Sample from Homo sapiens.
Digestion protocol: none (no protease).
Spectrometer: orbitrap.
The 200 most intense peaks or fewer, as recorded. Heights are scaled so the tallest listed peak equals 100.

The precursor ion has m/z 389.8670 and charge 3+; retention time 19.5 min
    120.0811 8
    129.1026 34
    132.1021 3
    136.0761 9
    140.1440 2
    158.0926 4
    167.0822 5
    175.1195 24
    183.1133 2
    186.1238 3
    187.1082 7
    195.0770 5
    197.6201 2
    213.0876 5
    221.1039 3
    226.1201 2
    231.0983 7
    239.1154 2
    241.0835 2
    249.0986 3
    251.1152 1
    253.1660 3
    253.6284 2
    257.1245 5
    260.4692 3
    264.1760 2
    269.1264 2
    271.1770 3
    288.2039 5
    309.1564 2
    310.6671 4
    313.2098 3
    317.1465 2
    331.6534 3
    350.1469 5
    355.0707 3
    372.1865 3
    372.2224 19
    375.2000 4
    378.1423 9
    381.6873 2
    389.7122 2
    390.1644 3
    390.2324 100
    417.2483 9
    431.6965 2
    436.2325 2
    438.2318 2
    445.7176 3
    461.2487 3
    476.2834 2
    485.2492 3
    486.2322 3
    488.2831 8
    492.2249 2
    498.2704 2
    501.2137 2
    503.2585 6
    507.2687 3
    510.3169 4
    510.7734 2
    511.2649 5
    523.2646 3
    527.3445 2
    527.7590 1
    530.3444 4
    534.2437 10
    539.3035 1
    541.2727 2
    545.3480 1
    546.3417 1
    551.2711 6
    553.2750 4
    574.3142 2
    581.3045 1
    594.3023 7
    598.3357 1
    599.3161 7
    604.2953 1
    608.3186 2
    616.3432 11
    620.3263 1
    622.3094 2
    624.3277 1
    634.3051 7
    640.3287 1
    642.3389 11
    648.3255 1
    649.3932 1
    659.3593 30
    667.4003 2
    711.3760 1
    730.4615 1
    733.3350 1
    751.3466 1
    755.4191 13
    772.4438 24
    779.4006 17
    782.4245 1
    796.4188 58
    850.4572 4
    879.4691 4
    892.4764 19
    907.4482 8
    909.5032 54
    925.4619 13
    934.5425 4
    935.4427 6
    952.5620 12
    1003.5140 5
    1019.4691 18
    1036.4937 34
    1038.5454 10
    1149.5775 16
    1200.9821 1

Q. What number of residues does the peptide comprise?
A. The peptide is 9 residues long.

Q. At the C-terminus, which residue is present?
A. Leucine or isoleucine, symbol L/I.

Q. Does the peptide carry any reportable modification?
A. No reportable modification.

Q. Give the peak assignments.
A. y1 +L (132.1021), y2 +R (288.2039), y3 +E (417.2483), y4 +A (488.2831), y5 +Q (616.3432), y6 +R (772.4438), y7 +H (909.5032), y8 +E (1038.5454), b6 (751.3466), b8 +ER (1036.4937), y2-NH3 (271.1770), y5-H2O (598.3357), y5-NH3 (599.3161), y6-NH3 (755.4191), y7-NH3 (892.4764), y8-H2O++ (510.7734), y8-NH3++ (511.2649), b2-H2O (241.0835), b3-H2O (378.1423), b4-H2O (534.2437), b5-H2O++ (331.6534), b6-H2O (733.3350), b7-H2O++ (431.6965), b8-NH3 (1019.4691), a2 (231.0983), internal RQAE (485.2492), internal EHRQ (551.2711)

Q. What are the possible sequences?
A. EEHRQAERL
Match confidence: confident, 99%
Competing matches: nothing close

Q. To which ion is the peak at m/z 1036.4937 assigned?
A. Peak at m/z 1036.4937, assigned b8: the first 8 residues (EEHRQAER), charge 1+.

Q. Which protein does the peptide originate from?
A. Mitogen-activated protein kinase kinase kinase kinase 4 (MAP4K4, O95819), residues 502 to 510.

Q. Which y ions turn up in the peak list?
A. y1, y2, y3, y4, y5, y6, y7 and y8.